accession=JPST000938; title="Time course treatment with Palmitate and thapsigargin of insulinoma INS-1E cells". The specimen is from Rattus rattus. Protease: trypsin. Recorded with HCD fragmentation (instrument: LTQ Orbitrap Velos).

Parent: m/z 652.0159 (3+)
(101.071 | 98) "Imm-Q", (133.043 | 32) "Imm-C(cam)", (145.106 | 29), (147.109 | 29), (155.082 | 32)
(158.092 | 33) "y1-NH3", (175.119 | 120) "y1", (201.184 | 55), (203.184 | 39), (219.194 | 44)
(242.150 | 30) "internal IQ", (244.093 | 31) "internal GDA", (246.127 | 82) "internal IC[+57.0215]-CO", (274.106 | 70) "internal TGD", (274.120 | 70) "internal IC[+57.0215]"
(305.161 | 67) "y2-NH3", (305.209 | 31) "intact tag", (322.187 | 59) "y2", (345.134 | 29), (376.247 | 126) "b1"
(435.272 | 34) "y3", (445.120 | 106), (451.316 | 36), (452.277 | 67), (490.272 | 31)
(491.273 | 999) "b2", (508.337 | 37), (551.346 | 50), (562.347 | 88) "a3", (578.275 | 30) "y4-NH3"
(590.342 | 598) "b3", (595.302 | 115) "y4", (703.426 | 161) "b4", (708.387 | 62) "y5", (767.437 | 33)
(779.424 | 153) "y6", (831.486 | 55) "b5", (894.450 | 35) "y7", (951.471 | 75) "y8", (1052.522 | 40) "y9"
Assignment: [+304.2054]-ADVIQATGDAIC[+57.0215]IFR
Probability correct: 0.99
Lower-ranked matches: n/a
Mass error: -1.9 ppm
Cleavages seen: 14 of 14
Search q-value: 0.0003
Source protein: FACT complex subunit SSRP1 (Ssrp1, Q04931)
Neutral mass: 1953.026 Da
Residues the ladder does not order: none